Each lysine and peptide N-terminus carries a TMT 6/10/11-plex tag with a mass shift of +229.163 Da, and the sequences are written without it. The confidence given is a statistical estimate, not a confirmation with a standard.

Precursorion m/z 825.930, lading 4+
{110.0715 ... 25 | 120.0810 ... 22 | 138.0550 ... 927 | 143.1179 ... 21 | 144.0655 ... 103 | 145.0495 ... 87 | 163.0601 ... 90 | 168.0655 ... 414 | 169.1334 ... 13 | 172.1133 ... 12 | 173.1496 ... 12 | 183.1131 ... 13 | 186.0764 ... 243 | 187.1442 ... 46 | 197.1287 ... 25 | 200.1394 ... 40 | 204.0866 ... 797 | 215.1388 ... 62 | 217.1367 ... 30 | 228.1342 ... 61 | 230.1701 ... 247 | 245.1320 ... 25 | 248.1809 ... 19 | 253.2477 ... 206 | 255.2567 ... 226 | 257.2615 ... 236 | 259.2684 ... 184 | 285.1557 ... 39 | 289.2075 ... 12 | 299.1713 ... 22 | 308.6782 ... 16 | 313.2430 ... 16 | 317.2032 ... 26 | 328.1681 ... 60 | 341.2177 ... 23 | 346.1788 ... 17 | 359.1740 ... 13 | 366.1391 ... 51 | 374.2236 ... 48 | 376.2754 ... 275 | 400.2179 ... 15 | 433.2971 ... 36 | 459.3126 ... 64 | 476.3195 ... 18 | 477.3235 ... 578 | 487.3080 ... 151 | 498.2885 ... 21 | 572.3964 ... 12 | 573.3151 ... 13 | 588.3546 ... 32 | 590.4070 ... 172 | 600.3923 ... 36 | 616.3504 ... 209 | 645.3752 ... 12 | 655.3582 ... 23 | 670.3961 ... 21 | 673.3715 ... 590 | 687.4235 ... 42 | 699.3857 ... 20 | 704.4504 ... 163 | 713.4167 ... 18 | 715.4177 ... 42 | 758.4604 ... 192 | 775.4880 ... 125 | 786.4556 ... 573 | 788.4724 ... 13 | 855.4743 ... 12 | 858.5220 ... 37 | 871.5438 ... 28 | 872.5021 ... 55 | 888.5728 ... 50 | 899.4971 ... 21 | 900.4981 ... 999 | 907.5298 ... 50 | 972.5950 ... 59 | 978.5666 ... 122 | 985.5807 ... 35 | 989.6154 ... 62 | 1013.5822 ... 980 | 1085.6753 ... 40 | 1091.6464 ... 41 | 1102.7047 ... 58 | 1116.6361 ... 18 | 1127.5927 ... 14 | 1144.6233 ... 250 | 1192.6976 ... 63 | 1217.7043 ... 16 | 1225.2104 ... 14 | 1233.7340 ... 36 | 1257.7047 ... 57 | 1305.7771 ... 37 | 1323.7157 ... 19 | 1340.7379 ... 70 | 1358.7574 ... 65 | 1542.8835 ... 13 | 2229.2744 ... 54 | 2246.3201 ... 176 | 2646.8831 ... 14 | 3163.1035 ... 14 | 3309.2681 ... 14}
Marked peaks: 376.2754 y_1+ | 477.3235 y_2+ | 590.4070 y_3+ | 704.4504 y_4+ | 775.4880 y_5+ | 888.5728 y_6+ | 989.6154 y_7+ | 1102.7047 y_8+ | 1233.7340 y_9+ | 317.2032 b_1+ | 374.2236 b_2+ | 487.3080 b_3+ | 616.3504 b_4+ | 673.3715 b_5+ | 786.4556 b_6+ | 900.4981 b_7+ | 1013.5822 b_8+ | 1144.6233 b_9+ | 1257.7047 b_10+ | 1358.7574 b_11+ | 1542.8835 b_13+ | 572.3964 y_3-H2O+ | 687.4235 y_4-NH3+ | 758.4604 y_5-NH3+ | 871.5438 y_6-NH3+ | 972.5950 y_7-NH3+ | 1085.6753 y_8-NH3+ | 655.3582 b_5-H2O+ | 1127.5927 b_9-NH3+ | 1340.7379 b_11-H2O+ | 289.2075 a_1+ | 459.3126 a_3+ | 588.3546 a_4+ | 645.3752 a_5+ | 872.5021 a_7+ | 138.0550 ox HexNAc fragment | 144.0655 ox HexNAc fragment | 168.0655 ox HexNAc-2H2O | 186.0764 ox HexNAc-H2O | 204.0866 ox HexNAc | 366.1391 ox HexHexNAc | 1225.2104 Y1++ | 2246.3201 Y0+ | 187.1442 int. LT-CO | 197.1287 int. LT-H2O | 200.1394 int. LN-CO | 215.1388 int. LT | 217.1367 int. LM-CO | 228.1342 int. LN | 245.1320 int. LM | 285.1557 int. GLN | 299.1713 int. LAN | 328.1681 int. MLT-H2O | 341.2177 int. LNL | 346.1788 int. MLT | 359.1740 int. NLM | 400.2179 int. TLAN | 230.1701 tag ion
Assignment: SGLEGLNLMLTLAN(+1054.37)ITK (90%)
Theoretical neutral mass: 3299.6822 Da; Taxon: Pisum sativum; Precursor neutral mass: 3299.691 Da

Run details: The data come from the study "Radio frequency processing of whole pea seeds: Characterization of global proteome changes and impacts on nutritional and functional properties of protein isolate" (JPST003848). The sample is from Lathyrus oleraceus subsp. oleraceus. The sample: material: seed protein isolate. Digestion: trypsin. The spectra were recorded on Q Exactive.